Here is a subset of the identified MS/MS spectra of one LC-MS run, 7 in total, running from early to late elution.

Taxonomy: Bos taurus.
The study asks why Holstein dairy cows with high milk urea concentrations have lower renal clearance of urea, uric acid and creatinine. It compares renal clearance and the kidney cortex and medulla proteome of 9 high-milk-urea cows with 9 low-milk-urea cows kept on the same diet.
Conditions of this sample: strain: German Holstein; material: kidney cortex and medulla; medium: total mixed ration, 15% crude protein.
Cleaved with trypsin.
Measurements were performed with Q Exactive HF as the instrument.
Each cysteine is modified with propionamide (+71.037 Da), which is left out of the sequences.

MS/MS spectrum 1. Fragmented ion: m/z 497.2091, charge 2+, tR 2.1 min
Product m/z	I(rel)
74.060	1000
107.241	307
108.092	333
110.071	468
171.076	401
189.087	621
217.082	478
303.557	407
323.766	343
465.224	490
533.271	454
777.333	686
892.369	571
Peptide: TDDEEQTR
Conf.: 90%
Not ruled out: none
Calculated monoisotopic mass: 992.4047 Da; Explained intensity: 58%; Protein: NIF3-like protein 1 (NIF3L1, Q05B89)
Assignments: 74.060 [a1]; 189.087 [a2]; 217.082 [b2]; 533.271 [y4]; 777.333 [y6]; 892.369 [y7]

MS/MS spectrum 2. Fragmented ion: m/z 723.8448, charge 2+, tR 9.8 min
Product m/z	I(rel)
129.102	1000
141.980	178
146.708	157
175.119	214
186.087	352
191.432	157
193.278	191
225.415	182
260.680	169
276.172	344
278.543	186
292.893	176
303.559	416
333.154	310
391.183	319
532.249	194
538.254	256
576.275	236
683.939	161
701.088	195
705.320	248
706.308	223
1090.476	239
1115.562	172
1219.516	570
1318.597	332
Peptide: KVESEENVNQDR
Conf.: 90%
Not ruled out: none
Calculated monoisotopic mass: 1445.6746 Da; Explained intensity: 22%; Protein: Golgi phosphoprotein 3-like (GOLPH3L, A6H7F6)
Assignments: 175.119 [y1]; 532.249 [y4]; 1090.476 [y9]; 1219.516 [y10]; 1318.597 [y11]

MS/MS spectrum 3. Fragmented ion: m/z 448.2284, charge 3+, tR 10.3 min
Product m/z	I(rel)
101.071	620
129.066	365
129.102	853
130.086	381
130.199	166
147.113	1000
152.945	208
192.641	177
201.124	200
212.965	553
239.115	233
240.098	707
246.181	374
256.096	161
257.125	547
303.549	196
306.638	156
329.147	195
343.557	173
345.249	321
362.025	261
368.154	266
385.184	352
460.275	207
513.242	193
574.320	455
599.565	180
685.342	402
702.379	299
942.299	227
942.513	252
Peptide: QQQQQQNDVVK
Conf.: 99%
Not ruled out: none
Calculated monoisotopic mass: 1341.6637 Da; Explained intensity: 66%; Protein: Ras-related protein Rab-35 (RAB35, A0AAA9TWE6)
Assignments: 101.071 [a1]; 129.102 [y1-H2O]; 130.086 [y1-NH3]; 147.113 [y1]; 239.115 [b2-H2O]; 240.098 [b2-NH3]; 246.181 [y2]; 257.125 [b2]; 329.147 [internal-NDV]; 345.249 [y3]; 368.154 [b3-NH3]; 385.184 [b3]; 460.275 [y4]; 513.242 [b4]; 574.320 [y5]; 702.379 [y6]

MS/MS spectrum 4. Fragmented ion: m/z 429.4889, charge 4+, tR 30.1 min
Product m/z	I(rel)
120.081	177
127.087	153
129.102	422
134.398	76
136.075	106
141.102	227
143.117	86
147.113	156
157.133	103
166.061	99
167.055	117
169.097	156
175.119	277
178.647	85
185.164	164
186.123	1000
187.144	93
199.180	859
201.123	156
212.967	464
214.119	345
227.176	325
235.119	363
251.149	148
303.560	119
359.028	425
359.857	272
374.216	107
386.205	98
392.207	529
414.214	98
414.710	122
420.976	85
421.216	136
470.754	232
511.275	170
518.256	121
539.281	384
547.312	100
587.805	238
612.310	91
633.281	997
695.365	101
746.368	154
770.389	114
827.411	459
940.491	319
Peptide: NVILTPHIGSATHQAR
Conf.: 99%
Not ruled out: none
Calculated monoisotopic mass: 1713.9275 Da; Explained intensity: 40%; Protein: Uncharacterized protein (LOC515578, G3N069)
Assignments: 175.119 [y1]; 186.123 [a2]; 214.119 [b2]; 359.857 [y10+++]; 374.216 [y3]; 392.207 [y11+++]; 414.214 [y8++]; 470.754 [y9++]; 511.275 [y4]; 539.281 [y10++]; 587.805 [y11++]; 612.310 [y5]; 770.389 [y7]; 827.411 [y8]; 940.491 [y9]

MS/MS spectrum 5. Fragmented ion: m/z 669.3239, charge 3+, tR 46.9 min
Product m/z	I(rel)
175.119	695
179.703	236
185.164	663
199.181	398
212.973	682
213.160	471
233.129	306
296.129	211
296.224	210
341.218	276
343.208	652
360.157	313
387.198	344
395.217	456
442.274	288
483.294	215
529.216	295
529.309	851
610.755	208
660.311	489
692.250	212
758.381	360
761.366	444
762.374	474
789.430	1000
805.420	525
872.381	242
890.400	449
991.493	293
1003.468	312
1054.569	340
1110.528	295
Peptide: SGGSTTSQSPLLETCVPDR
Conf.: 90%
Not ruled out: none
Calculated monoisotopic mass: 2004.9422 Da; Explained intensity: 25%; Protein: Prothrombin (F2, P00735)
Assignments: 175.119 [y1]; 387.198 [y3]; 660.311 [y5]; 758.381 [y13++]; 761.366 [y6]; 872.381 [b10-H2O]; 890.400 [b10]; 1003.468 [b11]

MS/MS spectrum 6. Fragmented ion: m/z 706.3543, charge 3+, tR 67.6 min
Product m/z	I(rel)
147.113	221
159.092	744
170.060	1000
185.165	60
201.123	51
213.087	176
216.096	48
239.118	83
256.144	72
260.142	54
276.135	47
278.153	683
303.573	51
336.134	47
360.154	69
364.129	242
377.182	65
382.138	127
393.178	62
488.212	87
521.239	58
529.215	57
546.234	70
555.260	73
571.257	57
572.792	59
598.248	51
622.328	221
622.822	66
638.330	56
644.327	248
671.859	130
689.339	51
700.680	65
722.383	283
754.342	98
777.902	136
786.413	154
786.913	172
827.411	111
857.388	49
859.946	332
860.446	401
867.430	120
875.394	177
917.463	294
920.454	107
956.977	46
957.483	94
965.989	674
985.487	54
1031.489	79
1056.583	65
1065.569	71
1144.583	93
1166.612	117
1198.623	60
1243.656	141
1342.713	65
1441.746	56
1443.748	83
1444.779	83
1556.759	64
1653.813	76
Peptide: WPDFQTVVIRPQEQDMK
Conf.: 99%
Not ruled out: none
Calculated monoisotopic mass: 2116.0412 Da; Explained intensity: 69%
Assignments: 147.113 [y1]; 159.092 [immonium W]; 201.123 [internal-TV]; 213.087 [internal-PD]; 256.144 [a2]; 260.142 [y2-H2O]; 276.135 [internal-FQ]; 278.153 [y2]; 360.154 [internal-PDF]; 377.182 [internal-FQT]; 393.178 [y3]; 488.212 [internal-PDFQ]; 521.239 [y4]; 546.234 [b4]; 572.792 [y9++]; 598.248 [internal-PQEQD]; 622.328 [y10++]; 644.327 [y16+++]; 671.859 [y11++]; 700.680 [parent-NH3+++]; 722.383 [y12++]; 777.902 [y13-NH3++]; 786.413 [y13++]; 786.913 [y13++ isotope]; 857.388 [b7-NH3]; 859.946 [y14++]; 860.446 [y14++ isotope]; 875.394 [y7]; 917.463 [y15++]; 920.454 [b15++]; 956.977 [y16-H2O++]; 957.483 [y16-NH3++]; 965.989 [y16++]; 1031.489 [y8]; 1144.583 [y9]; 1243.656 [y10]; 1342.713 [y11]; 1443.748 [y12]

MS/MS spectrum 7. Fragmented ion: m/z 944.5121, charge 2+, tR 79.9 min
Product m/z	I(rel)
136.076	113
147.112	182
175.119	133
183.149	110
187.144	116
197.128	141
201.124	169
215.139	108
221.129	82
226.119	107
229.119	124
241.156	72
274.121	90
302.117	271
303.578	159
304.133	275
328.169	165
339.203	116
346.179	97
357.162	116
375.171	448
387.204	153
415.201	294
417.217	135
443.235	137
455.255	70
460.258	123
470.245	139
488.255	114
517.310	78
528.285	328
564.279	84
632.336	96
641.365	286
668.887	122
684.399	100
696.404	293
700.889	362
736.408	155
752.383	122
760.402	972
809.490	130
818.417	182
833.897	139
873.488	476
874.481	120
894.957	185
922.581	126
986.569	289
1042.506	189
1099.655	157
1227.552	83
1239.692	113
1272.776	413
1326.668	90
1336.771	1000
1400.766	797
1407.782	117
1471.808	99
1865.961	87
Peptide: ITMAAPGM[Oxidation]ILLPVLM[Oxidation]ER
Conf.: 99%
Not ruled out: none
Calculated monoisotopic mass: 1887.0032 Da; Explained intensity: 66%; Protein: Sideroflexin-2 (SFXN2, Q5EA43)
Assignments: 175.119 [y1]; 187.144 [a2]; 197.128 [b2-H2O]; 215.139 [b2]; 226.119 [internal-APG]; 274.121 [internal-MAA]; 302.117 [internal-PGM[Oxidation]]; 304.133 [internal-TMA]; 328.169 [b3-H2O]; 346.179 [b3]; 375.171 [internal-TMAA]; 415.201 [internal-PGM[Oxidation]I]; 417.217 [b4]; 460.258 [a5]; 470.245 [b5-H2O]; 488.255 [b5]; 528.285 [internal-PGM[Oxidation]IL]; 564.279 [y4]; 668.887 [y12-CH4SO++]; 696.404 [y6-CH4SO]; 700.889 [y12++]; 736.408 [y13++]; 760.402 [y6]; 809.490 [y7-CH4SO]; 873.488 [y7]; 986.569 [y8]; 1099.655 [y9]; 1336.771 [y12-CH4SO]; 1400.766 [y12]; 1471.808 [y13]